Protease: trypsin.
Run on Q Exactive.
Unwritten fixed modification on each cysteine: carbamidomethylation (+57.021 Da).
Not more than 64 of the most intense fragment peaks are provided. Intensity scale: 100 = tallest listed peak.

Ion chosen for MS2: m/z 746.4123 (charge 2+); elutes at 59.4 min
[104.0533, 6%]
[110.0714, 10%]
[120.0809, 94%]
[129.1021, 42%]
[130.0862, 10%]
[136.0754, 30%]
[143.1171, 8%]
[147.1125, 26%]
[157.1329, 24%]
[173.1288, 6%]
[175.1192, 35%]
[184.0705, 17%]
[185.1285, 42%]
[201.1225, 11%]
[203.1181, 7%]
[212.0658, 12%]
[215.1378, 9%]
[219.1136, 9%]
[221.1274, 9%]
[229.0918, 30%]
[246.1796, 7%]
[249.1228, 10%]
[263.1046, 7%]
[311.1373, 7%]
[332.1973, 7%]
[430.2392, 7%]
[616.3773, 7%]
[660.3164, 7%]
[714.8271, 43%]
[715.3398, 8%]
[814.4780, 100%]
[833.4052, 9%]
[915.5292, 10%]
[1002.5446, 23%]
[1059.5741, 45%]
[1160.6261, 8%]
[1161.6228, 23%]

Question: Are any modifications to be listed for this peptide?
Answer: No modification to report.

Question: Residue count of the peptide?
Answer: The peptide is 15 residues long.

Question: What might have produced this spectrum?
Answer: IAFTGSTPTGTAVLR - high

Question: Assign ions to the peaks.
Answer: 120.0809 = Imm-F; 157.1329 = a2; 175.1192 = y1; 185.1285 = b2; 219.1136 = int AF; 221.1274 = int FT-CO; 249.1228 = int FT; 332.1973 = b3; 616.3773 = y6; 814.4780 = y8; 915.5292 = y9; 1059.5741 = y11; 1160.6261 = y12